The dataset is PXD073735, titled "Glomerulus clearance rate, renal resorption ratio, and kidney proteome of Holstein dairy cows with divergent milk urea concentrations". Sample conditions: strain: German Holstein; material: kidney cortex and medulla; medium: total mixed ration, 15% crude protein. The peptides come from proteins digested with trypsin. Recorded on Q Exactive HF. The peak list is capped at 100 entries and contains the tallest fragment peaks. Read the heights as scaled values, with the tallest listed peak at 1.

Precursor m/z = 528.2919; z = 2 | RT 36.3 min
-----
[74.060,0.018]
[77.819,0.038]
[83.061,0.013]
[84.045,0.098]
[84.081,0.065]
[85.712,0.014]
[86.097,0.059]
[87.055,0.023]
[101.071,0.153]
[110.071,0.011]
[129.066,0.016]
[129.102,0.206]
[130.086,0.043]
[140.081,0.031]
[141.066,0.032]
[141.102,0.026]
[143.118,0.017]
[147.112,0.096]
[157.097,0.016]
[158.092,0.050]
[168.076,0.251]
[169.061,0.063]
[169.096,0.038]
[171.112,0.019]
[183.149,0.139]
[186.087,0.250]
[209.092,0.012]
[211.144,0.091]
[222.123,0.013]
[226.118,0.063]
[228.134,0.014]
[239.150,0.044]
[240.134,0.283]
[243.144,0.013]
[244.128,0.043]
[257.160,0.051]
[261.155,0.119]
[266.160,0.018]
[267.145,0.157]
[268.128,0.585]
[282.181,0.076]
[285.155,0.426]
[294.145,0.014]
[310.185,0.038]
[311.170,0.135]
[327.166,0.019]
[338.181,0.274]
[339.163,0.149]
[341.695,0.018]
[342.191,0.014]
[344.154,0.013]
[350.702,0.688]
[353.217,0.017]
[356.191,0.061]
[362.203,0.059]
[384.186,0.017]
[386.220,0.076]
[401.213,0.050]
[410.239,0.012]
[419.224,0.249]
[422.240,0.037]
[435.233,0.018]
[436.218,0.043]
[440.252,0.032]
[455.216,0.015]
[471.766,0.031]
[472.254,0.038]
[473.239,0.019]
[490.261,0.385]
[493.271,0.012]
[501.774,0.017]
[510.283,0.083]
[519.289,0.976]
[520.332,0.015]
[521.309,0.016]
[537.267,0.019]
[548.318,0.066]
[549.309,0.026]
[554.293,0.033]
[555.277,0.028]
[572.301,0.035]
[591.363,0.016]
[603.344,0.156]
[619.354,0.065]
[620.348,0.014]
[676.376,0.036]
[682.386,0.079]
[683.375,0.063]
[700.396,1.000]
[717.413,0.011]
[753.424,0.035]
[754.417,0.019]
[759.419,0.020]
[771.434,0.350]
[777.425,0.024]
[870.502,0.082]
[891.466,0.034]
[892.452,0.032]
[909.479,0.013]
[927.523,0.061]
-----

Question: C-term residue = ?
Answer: K, that is, lysine.

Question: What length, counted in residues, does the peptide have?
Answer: Length: 11 residues.

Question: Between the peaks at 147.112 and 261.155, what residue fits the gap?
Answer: Spacing 114.043 -> asparagine (N), residue mass 114.043.

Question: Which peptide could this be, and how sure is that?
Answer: QGVAPLAGTNK (0.90)

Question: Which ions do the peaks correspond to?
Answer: y7 (700.396) | precursor-H2O^2 (519.289) | y7^2 (350.702) | b3-NH3 (268.128) | b3 (285.155) | y5 (490.261) | y8 (771.434) | b4-H2O (338.181) | b2-H2O (168.076) | b2 (186.087) | y4 (419.224) | y1-H2O (129.102) | b3-H2O (267.145) | y6 (603.344) | a1 (101.071) | b4-NH3 (339.163) | int(PL-CO) (183.149) | y2 (261.155) | immonium Q-NH3 (84.045) | y1 (147.112) | int(PL) (211.144) | y9 (870.502) | y7-H2O (682.386) | y8^2 (386.220) | int(APL) (282.181) | b6-H2O (548.318) | b7-H2O (619.354) | immonium K-NH3 (84.081) | b2-NH3 (169.061) | y7-NH3 (683.375) | b4 (356.191) | y10 (927.523) | y3 (362.203) | immonium L/I (86.097) | a3 (257.160) | a2 (158.092) | y4-H2O (401.213) | y1-NH3 (130.086) | y2-NH3 (244.128) | b5-NH3 (436.218) | y5-H2O (472.254) | int(AP) (169.096) | b8-H2O (676.376) | y8-H2O (753.424) | b10-H2O (891.466) | int(PLAGTN) (554.293) | b10-NH3 (892.452) | int(PLAGT) (440.252) | int(AP-CO) (141.102) | b9-H2O (777.425) | immonium N (87.055) | y5-NH3 (473.239) | int(VA) (171.112) | b5-H2O (435.233) | immonium T (74.060) | y7-H2O^2 (341.695) | int(VA-CO) (143.118) | int(APLA) (353.217) | int(GV) (157.097) | int(AG) (129.066) | int(GVA) (228.134) | y7-NH3^2 (342.191) | y2-H2O (243.144) | int(AGTN) (344.154) | b10 (909.479)

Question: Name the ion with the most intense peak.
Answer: m/z 700.396 is due to y7, that is, the last 7 residues (PLAGTNK), charge 1+.

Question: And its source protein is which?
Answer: Fructose-bisphosphate aldolase B (ALDOB, Q3T0S5), residues 111 to 121.